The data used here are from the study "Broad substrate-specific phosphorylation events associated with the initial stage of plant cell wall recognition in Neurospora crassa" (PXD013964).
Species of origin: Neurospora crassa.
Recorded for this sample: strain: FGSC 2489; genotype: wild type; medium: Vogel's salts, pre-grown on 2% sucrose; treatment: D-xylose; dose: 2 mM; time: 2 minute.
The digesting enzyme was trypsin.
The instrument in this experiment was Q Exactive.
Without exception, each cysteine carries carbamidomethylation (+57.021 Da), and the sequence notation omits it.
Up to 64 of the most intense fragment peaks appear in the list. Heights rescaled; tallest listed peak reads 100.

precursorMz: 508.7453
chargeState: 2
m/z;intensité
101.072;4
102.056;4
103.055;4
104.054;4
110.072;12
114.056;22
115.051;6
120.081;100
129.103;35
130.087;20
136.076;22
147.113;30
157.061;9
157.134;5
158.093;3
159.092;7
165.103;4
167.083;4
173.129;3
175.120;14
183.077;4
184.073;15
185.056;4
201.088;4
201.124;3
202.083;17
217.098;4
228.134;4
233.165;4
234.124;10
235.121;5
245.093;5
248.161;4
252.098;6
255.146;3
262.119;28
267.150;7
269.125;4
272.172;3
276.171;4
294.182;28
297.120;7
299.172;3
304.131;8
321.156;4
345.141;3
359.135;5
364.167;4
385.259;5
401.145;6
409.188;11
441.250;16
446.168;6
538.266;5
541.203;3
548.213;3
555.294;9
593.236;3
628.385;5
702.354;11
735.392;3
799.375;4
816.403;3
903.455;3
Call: [Acetyl]-ASNFNFFK
Confidence in the match: 0.99
Runners-up: none
Molecular formula: C49H65N11O13
Calculated monoisotopic mass: 1015.4763 Da
Matched intensity: 63%
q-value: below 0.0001
Fragment ions: 147.113 y1; 294.182 y2; 441.250 y3; 555.294 y4; 702.354 y5; 816.403 y6; 114.056 b1; 201.088 b2; 129.103 y1-H2O; 130.087 y1-NH3; 276.171 y2-H2O; 538.266 y4-NH3; 799.375 y6-NH3; 183.077 b2-H2O; 297.120 b3-H2O; 184.073 int. SN-H2O; 202.083 int. SN; 234.124 int. NF-CO; 262.119 int. NF; 409.188 int. FNF; 120.081 F immonium